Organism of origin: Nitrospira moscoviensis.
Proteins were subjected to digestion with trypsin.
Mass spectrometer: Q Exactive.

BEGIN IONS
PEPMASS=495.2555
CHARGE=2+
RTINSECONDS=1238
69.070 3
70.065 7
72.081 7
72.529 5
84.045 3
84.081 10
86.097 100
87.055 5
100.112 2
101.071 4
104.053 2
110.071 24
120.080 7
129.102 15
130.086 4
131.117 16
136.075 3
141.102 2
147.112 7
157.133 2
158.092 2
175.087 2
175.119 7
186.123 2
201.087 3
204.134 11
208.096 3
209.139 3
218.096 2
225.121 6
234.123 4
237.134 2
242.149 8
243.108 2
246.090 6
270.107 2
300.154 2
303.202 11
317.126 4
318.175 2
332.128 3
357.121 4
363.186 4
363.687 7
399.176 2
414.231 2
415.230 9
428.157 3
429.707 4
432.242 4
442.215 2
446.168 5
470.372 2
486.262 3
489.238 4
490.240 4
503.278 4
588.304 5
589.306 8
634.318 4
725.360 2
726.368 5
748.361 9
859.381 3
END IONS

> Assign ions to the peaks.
{"y1 +K": 147.11, "y2 +G": 204.13, "y3 +V": 303.20, "y4 +E": 432.24, "y5 +A": 503.28, "y6 +M": 634.32, "y7 +N": 748.36, "b2 +IQ": 242.15, "y1-H2O": 129.10, "y1-NH3": 130.09, "y2-H2O": 186.12, "y4-H2O": 414.23, "y8-H2O 2+": 429.71, "b2-NH3": 225.12, "AE internal": 201.09, "NM-CO internal": 218.10, "QN internal": 243.11, "NM internal": 246.09, "AEV internal": 300.15, "NMA internal": 317.13, "MAE internal": 332.13, "NMAE internal": 446.17, "V immonium": 72.08, "E-H2O immonium": 84.05, "K-NH3 immonium": 84.08, "L/I immonium": 86.10, "N immonium": 87.06, "Q immonium": 101.07, "M immonium": 104.05}

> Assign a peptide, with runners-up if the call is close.
- IQNMAEVGK | firm

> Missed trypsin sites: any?
None were missed.